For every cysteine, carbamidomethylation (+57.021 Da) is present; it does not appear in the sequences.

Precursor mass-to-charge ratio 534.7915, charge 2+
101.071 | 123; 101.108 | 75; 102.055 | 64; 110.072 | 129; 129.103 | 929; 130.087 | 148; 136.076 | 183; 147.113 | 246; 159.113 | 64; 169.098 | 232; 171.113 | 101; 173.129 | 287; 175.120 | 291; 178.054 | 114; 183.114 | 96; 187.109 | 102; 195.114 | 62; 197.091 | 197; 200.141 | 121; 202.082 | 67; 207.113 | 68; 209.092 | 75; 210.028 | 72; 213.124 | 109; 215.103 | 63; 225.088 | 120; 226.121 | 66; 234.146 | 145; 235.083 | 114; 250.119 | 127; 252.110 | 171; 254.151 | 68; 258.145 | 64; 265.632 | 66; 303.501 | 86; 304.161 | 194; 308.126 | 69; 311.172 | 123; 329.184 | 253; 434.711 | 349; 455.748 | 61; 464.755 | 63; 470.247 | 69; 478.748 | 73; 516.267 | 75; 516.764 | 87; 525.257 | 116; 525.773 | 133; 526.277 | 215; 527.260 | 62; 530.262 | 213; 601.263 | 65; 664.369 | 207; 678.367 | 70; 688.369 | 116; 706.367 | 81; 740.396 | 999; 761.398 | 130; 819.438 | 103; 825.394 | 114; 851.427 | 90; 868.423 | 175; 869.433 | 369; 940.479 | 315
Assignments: 101.108 = a1, 102.055 = Imm-E, 175.120 = y1, 183.114 = b2-NH3, 200.141 = b2, 265.632 = y4^2+, 304.161 = y2, 311.172 = b3-H2O, 329.184 = b3, 526.277 = parent-NH3^2+, 530.262 = y4, 740.396 = y6, 851.427 = y7-H2O, 869.433 = y7, 940.479 = y8
Interpretation: KAEPLPQ(deam)ER, confident, 98%
Modifications: deamidation on Q7; Formula: C46H77N13O16; Precursor mass error: +6.8 ppm; Explained intensity: 35%; Bond coverage: 6 of 8; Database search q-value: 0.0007; Stretches of unproven order: P4-L5, P6-Q7

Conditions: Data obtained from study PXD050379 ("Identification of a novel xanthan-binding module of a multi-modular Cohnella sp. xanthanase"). The sample comes from Cohnella sp. Sample conditions: strain: 56 VKM B-36720; genome: JAZDQE000000000; material: culture supernatant (secretome); extract: in-gel tryptic digest. The digest was prepared with trypsin. The spectra come from Q Exactive HF, and fragmentation was by HCD.